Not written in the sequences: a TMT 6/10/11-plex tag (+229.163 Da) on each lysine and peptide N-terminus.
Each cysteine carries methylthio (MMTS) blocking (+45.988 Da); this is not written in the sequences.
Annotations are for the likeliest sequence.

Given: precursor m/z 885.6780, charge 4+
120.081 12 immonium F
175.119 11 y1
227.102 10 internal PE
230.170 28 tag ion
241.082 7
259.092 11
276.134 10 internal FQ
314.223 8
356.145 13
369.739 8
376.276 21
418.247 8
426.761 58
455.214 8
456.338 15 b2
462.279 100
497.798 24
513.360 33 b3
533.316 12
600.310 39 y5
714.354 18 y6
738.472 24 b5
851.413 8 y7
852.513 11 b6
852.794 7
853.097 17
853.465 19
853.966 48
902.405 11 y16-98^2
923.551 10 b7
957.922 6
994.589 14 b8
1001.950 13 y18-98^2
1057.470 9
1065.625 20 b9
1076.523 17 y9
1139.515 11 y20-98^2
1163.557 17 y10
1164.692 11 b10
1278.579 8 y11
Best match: LLGPQNAAAVFQAQNS[+79.9663]DVQDSPQHNPEQAR, 98%
Chemical formula: C144[13C]4H233N45[15N]O53P
Bonds covered: 15 of 29
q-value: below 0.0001
Observed mass: 3538.683 Da
Residues the ladder does not order: L1-L2, P4-Q5, F11-Q19, P22-Q23, P26-A29

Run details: The sample originates from Mus musculus. Conditions of this sample: strain: C57BL/6J; material: quadriceps muscle; extract: TiO2 phosphopeptide enrichment (acetyl-lysine flow-through); sex: male; mixed groups: young, aged, aged + Corylin, pooled reference. For digestion, trypsin was used. MS instrument: Orbitrap Fusion Lumos.